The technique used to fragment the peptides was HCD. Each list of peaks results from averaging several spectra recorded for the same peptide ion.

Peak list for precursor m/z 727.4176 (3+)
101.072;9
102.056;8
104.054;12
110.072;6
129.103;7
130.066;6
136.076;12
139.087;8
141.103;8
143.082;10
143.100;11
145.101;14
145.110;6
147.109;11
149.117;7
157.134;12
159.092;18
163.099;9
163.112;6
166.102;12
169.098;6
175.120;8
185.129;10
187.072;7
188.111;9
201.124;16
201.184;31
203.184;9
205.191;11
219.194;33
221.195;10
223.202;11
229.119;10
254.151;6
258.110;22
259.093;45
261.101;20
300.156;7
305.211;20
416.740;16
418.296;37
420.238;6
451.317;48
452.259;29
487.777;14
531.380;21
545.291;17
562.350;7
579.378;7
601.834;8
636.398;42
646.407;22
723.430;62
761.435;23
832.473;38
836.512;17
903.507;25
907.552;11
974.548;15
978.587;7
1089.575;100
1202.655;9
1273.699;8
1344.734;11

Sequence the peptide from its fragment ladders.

The precursor ion at m/z 727.4176 carries charge 3+, so its neutral mass is 2179.231 Da.

y series, read from the C-terminus, beginning at water plus a proton (19.018):
y1 451.317: +432.299 = K(+304.21)
y2 579.378: +128.061 = Q
y3 636.398: +57.020 = G
y4 723.430: +87.032 = S
y5 836.512: +113.082 = L/I
y6 907.552: +71.040 = A
y7 978.587: +71.035 = A
Last y -> MH+ (whole peptide): 1201.65 = a gap, left open

b series, N-terminal end first, starting from the mass of a proton (1.007):
b1 418.296: +417.289 = L/I with the terminal +304.21
b2 531.380: +113.084 = L/I
b3 646.407: +115.027 = D
b4 761.435: +115.028 = maybe D
b5 832.473: +71.038 = A
b6 903.507: +71.034 = A
b7 974.548: +71.041 = A
b8 1089.575: +115.027 = D
b9 1202.655: +113.080 = L/I
b10 1273.699: +71.044 = A
b11 1344.734: +71.035 = A

What the steps support is [iTRAQ8plex]-LLD(115.028 Da)AAADLAALSGQK[iTRAQ8plex]; they leave the rest open. Any L could be I.

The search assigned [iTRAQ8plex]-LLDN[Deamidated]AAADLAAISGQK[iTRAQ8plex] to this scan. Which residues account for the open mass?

115.028 = N[Deamidated] (calculated 115.027)
Total: 2179.231 Da calculated, 2179.231 Da from the precursor.

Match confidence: 99%
Peak assignments: 451.32 [y1], 579.38 [y2], 636.40 [y3], 723.43 [y4], 836.51 [y5], 907.55 [y6], 978.59 [y7], 418.30 [b1], 531.38 [b2], 646.41 [b3], 761.44 [b4], 832.47 [b5], 903.51 [b6], 974.55 [b7], 1089.58 [b8], 1202.66 [b9], 1273.70 [b10], 1344.73 [b11], 562.35 [y2-NH3], 143.08 [int(AA)], 157.13 [int(LA-CO)], 185.13 [int(LA)], 187.07 [int(N[Deamidated]A)], 201.12 [int(IS)], 229.12 [int(LD)], 258.11 [int(N[Deamidated]AA)], 300.16 [int(ADL)], 101.07 [Imm-Q], 305.21 [whole tag]